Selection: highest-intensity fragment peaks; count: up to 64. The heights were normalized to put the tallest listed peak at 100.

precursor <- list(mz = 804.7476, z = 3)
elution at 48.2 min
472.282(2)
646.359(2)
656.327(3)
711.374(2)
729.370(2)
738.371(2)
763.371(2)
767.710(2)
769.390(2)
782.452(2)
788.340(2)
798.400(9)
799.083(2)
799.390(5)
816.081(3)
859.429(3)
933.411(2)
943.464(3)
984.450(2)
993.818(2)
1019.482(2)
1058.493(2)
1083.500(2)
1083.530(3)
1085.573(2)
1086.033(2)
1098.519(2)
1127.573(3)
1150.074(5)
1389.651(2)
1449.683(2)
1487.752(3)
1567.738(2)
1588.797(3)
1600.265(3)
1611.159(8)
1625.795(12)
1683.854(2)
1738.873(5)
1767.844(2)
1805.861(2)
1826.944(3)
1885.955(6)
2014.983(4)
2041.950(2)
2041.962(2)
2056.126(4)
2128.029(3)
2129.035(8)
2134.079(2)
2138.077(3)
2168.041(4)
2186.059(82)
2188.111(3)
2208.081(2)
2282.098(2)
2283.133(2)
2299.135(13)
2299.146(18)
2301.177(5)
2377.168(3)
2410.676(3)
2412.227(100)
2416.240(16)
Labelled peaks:
ion	m/z
y7	782.452
y10	1127.573
y12	1389.651
y14	1625.795
y15	1738.873
y16	1885.955
y16^2	943.464
y17	2014.983
y18	2129.035
y19	2186.059
y20	2299.135
y20^2	1150.074
b15	1767.844
b18	2138.077
y19-18	2168.041
y20-17	2282.098
b13-18^2	763.371
precursor-17^3	799.083
precursor	2412.227
Sequences that fit:
#1 IIGNEFIHVFDEESHKIEGAK (prob. 99%)
PTMs: none
Matched intensity: 63%
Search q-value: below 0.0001
Protein: GMP synthase [glutamine-hydrolyzing] (guaA, A0A3M7LCH9)
Residues: 295-315
Protein's organism: Chryseobacterium nematophagum
Observed mass: 2411.221 Da
Order not fixed by the main ion series: H8-V9, F10-D11, E12-S14, K16-E18, G19-K21

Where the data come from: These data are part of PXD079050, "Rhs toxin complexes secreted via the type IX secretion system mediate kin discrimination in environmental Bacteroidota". Material from Chryseobacterium nematophagum was analysed. The sample: material: culture supernatant (secreted proteins); time: overnight culture; extract: TCA precipitation. The protease used was trypsin. Run on timsTOF HT.